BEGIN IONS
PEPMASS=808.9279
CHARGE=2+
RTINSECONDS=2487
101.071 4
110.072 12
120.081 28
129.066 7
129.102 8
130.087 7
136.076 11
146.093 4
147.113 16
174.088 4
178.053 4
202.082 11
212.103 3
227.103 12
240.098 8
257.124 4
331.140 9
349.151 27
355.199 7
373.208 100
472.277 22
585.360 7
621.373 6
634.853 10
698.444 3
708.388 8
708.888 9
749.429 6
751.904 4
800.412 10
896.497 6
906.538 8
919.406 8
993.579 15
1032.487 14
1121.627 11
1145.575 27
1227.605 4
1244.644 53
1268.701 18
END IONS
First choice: NSFFQSAHLIVPEK
Certainty: 99%
PTMs: none
Precursor mass error: +3.3 ppm
Protein: Zinc finger protein 333 (ZNF333, Q96JL9)
Position in protein: 345-358
Measured neutral mass: 1615.841 Da
Residues the ladder does not order: A7-H8, P12-E13
Fragment assignments:
  101.071 immonium Q
  110.072 immonium H
  120.081 immonium F
  129.102 y1-H2O
  130.087 y1-NH3
  147.113 y1
  174.088 a2
  202.082 b2
  227.103 int PE
  331.140 b3-H2O
  349.151 b3
  355.199 y3-H2O
  373.208 y3
  472.277 y4
  585.360 y5
  634.853 y11²⁺
  698.444 y6
  708.388 y12²⁺
  708.888 y12²⁺ isotope
  751.904 y13²⁺
  800.412 p-NH3²⁺
  906.538 y8
  919.406 b8
  993.579 y9
  1032.487 b9
  1121.627 y10
  1145.575 b10
  1227.605 b11-NH3
  1244.644 b11
  1268.701 y11

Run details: Sample: Homo sapiens. Experimental condition: strain: U2OS; material: cells; method: Q Exactive HF; fraction: F5. The protein sample was treated with trypsin for digestion. Tandem mass spectra were obtained by HCD.